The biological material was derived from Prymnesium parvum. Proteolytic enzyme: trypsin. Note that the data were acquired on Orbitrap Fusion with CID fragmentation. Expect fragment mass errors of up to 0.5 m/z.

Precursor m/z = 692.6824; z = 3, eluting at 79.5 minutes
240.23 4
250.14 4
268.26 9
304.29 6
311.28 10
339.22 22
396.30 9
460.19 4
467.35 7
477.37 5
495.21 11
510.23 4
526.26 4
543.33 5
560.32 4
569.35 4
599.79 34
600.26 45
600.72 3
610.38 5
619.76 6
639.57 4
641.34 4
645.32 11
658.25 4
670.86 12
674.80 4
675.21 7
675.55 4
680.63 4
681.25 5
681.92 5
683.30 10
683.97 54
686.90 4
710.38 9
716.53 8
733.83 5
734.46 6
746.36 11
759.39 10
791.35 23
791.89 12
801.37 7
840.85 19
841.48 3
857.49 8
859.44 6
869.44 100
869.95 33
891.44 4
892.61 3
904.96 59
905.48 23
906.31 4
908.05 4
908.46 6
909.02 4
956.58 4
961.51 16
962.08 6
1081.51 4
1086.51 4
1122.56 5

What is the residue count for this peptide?
The peptide is 20 residues long.

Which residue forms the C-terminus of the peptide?
Arginine [R].

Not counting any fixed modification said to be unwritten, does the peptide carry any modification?
No.

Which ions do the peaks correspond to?
240.23 [a3], 250.14 [b3-H2O], 268.26 [b3], 311.28 [a4], 339.22 [b4], 396.30 [b5], 467.35 [a6], 477.37 [b6-H2O], 495.21 [b6], 569.35 [y10^2], 610.38 [b7], 619.76 [y11^2], 645.32 [y6], 716.53 [b14^2], 733.83 [y13^2], 759.39 [y7], 791.35 [y14^2], 840.85 [y15^2], 869.44 [y16^2], 904.96 [y17^2], 961.51 [y18^2]

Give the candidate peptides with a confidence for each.
GPLAGVDDLTQLHNPQSSAR
Confidence: 99%
Runners-up: n/a

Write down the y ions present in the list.
y6, y7, y10, y11, y13, y14, y15, y16, y17 and y18.

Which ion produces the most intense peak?
The ion at m/z 869.44 is y16^2, corresponding to the last 16 residues (GVDDLTQLHNPQSSAR), charge 2+.

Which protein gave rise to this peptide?
CRAL-TRIO domain-containing protein (AB1Y20_004020, A0AB34J8N9), residues 275 to 294.

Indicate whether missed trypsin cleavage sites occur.
Missed cleavages: none.